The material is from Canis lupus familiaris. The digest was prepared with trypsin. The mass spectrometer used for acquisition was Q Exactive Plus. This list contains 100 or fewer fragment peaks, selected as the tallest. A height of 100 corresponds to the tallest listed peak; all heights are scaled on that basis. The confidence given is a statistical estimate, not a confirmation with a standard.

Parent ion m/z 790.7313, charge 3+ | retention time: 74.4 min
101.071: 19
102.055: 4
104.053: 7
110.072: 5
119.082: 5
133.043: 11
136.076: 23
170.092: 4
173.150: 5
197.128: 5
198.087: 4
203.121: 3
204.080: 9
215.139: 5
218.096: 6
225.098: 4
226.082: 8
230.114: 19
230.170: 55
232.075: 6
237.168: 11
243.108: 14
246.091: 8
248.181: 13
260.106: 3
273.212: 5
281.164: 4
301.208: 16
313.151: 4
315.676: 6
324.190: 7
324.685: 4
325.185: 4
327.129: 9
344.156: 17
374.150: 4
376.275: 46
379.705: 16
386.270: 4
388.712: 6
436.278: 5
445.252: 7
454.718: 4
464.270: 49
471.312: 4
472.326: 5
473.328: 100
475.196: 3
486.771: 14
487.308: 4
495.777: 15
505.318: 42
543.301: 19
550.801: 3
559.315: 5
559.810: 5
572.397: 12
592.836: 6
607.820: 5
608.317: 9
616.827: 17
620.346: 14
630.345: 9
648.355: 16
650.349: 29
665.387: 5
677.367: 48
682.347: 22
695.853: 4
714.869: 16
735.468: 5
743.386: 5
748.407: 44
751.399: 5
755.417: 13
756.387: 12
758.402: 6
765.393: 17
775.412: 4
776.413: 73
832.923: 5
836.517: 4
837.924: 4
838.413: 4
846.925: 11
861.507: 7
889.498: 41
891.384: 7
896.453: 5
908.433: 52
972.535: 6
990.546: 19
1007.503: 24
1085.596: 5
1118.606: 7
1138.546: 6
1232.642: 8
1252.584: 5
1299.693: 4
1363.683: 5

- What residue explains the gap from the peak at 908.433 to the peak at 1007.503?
  The gap comes to 99.070. The residue that fits is valine (V), residue mass 99.068.

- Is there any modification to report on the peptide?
  Reportable modification: yes; a TMT 6/10/11-plex tag on the N-terminus, carbamidomethylation on C12 and a TMT 6/10/11-plex tag on K17.

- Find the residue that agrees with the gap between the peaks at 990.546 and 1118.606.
  Here the gap is 128.060, a match for glutamine (Q) with its residue mass of 128.059.

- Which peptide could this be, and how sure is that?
  [TMT6plex]-AYPSQITQNMVC[Carbamidomethyl]AGDEK[TMT6plex]
Est. probability: 0.99

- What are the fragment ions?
  101.071 is Q immonium, 102.055 is E immonium, 104.053 is M immonium, 133.043 is C(cam) immonium, 136.076 is Y immonium, 197.128 is int(IT-H2O), 204.080 is int(C[Carbamidomethyl]A-CO), 215.139 is int(IT), 218.096 is int(NM-CO), 230.114 is int(TQ), 230.170 is whole tag, 232.075 is int(C[Carbamidomethyl]A), 243.108 is int(QN), 246.091 is int(NM), 260.106 is int(VC[Carbamidomethyl]), 273.212 is a1, 301.208 is b1, 313.151 is int(PSQ), 344.156 is int(TQN), 374.150 is int(QNM), 376.275 is y1, 436.278 is a2, 454.718 is y6++, 464.270 is b2, 475.196 is int(TQNM), 487.308 is y2-H2O, 505.318 is y2, 620.346 is y3, 630.345 is b4-H2O, 648.355 is b4, 677.367 is y4, 748.407 is y5, 758.402 is b5-H2O, 776.413 is b5, 861.507 is a6, 889.498 is b6, 908.433 is y6, 972.535 is b7-H2O, 990.546 is b7, 1007.503 is y7, 1118.606 is b8, 1138.546 is y8, 1232.642 is b9, 1252.584 is y9, 1363.683 is b10

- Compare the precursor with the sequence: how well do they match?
  Taking 790.7326 as the calculated m/z, the error equals -1.7 ppm.

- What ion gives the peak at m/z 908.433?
  The peak at m/z 908.433 belongs to y6, i.e. the last 6 residues (CAGDEK), charge 1+.